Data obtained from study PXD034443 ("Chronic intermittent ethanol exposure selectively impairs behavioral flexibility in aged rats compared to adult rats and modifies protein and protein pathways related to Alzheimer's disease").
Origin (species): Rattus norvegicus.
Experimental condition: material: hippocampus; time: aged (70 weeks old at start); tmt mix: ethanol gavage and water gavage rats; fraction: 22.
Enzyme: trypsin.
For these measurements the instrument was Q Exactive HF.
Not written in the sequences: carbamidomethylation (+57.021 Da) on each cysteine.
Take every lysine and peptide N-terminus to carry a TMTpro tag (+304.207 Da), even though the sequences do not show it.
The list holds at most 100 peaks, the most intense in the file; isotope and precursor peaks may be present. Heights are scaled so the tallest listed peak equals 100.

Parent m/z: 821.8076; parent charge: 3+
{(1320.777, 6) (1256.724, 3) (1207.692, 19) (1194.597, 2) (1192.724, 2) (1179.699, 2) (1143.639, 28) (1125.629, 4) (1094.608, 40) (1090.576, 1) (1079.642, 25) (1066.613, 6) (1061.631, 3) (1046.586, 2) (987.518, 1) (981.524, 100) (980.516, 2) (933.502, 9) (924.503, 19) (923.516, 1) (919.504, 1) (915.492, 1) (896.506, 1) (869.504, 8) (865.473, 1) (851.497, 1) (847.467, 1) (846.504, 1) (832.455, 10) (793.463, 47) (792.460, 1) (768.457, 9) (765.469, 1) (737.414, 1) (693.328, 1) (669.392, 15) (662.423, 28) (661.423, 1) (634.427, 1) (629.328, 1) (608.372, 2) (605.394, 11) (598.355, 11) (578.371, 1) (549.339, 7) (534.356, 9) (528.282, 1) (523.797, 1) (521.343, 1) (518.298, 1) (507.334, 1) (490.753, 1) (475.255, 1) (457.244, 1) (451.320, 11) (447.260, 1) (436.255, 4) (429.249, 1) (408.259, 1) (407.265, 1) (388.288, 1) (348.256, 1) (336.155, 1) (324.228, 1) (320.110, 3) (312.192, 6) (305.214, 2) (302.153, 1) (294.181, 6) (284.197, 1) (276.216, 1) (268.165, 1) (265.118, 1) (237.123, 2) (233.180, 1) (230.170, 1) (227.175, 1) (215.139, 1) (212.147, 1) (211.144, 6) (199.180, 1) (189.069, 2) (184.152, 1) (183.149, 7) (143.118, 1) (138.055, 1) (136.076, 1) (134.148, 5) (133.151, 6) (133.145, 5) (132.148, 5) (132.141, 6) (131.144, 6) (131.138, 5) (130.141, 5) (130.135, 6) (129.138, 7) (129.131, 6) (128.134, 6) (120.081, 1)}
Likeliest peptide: MLLMMGLLLPLTYAM(ox)K
P(correct): 99%
Modifications: oxidation on M15 | Mass error: -1.0 ppm | Matched intensity: 95% | Backbone bonds with an ion: 15 of 15 | Neutral mass: 2462.401 Da | Order not fixed by the main ion series: none
Fragment matches: 981.524 [b6] | 793.463 [b4] | 1094.608 [b7] | 1143.639 [y7] | 662.423 [b3] | 1079.642 [y7-CH4SO] | 1207.692 [b8] | 924.503 [b5] | 669.392 [y3] | 451.320 [y1] | 605.394 [y3-CH4SO] | 598.355 [y2] | 832.455 [y4] | 534.356 [y2-CH4SO] | 933.502 [y5] | 768.457 [y4-CH4SO] | 869.504 [y5-CH4SO] | 549.339 [b2] | 183.149 [internal-LP-CO] | 129.138 [tag reporter] | 133.151 [tag reporter] | 131.144 [tag reporter] | 1320.777 [b9] | 129.131 [tag reporter] | 211.144 [internal-LP] | 1066.613 [a7] | 128.134 [tag reporter] | 130.135 [tag reporter] | 312.192 [internal-PLT] | 294.181 [internal-PLT-H2O] | 132.141 [tag reporter] | 133.145 [tag reporter] | 132.148 [tag reporter] | 130.141 [tag reporter] | 131.138 [tag reporter] | 134.148 [tag reporter] | 1125.629 [y7-H2O] | 436.255 [b1] | 320.110 [internal-MMG] | 1256.724 [y8] | 189.069 [internal-MG] | 305.214 [tag ion] | 237.123 [internal-TY-CO] | 1046.586 [y6] | 1192.724 [y8-CH4SO] | 1179.699 [a8] | 136.076 [imm(Y)] | 265.118 [internal-TY] | 765.469 [a4] | 896.506 [a5] | 634.427 [a3] | 284.197 [internal-GLL] | 302.153 [internal-MGL] | 336.155 [internal-TYA] | 475.255 [internal-PLTY] | 215.139 [internal-LT] | 184.152 [internal-LP-CO M+1] | 212.147 [internal-LP M+1] | 915.492 [y5-H2O] | 199.180 [internal-LL-CO] | 408.259 [a1] | 521.343 [a2] | 324.228 [internal-LLP] | 227.175 [internal-LL] | 693.328 [internal-PLTYAM(ox)] | 523.797 [y6(2+)]